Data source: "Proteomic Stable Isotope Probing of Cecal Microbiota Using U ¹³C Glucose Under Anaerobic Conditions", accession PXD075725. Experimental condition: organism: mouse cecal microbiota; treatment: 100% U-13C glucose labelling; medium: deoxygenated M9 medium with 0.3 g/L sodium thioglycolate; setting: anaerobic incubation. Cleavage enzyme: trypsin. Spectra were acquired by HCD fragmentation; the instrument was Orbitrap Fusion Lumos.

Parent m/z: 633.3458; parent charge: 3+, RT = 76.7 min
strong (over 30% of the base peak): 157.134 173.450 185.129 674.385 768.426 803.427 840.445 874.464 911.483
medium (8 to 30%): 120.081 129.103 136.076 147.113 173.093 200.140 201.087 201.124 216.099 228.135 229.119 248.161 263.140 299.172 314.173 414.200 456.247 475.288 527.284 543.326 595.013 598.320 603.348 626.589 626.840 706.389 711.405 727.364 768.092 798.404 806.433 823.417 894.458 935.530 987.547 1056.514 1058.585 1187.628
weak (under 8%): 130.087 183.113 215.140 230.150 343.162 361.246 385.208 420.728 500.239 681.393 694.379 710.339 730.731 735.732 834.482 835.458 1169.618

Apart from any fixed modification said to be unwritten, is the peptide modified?
No.

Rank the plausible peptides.
AINLDALEALAEAQNLTK
How sure: secure, 99%

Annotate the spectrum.
m/z 147.113: y1
m/z 248.161: y2
m/z 361.246: y3
m/z 475.288: y4
m/z 603.348: y5
m/z 674.385: y6
m/z 803.427: y7
m/z 874.464: y8
m/z 987.547: y9
m/z 1058.585: y10
m/z 1187.628: y11
m/z 185.129: b2
m/z 299.172: b3
m/z 527.284: b5
m/z 598.320: b6
m/z 711.405: b7
m/z 840.445: b8
m/z 911.483: b9
m/z 129.103: y1-H2O
m/z 130.087: y1-NH3
m/z 230.150: y2-H2O
m/z 1169.618: y11-H2O
m/z 694.379: b7-NH3
m/z 823.417: b8-NH3
m/z 894.458: b9-NH3
m/z 157.134: a2
m/z 173.093: internal EA-CO
m/z 200.140: internal IN-CO
m/z 201.087: internal EA
m/z 201.124: internal LD-CO
m/z 215.140: internal LT
m/z 228.135: internal IN
m/z 229.119: internal LD
m/z 314.173: internal ALE
m/z 343.162: internal NLD
m/z 385.208: internal ALEA
m/z 414.200: internal NLDA
m/z 456.247: internal INLD

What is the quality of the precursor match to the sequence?
Taking 633.3458 as the calculated m/z, the error equals 0.0 ppm.

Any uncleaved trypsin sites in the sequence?
No, none.

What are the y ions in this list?
y1, y2, y3, y4, y5, y6, y7, y8, y9, y10 and y11.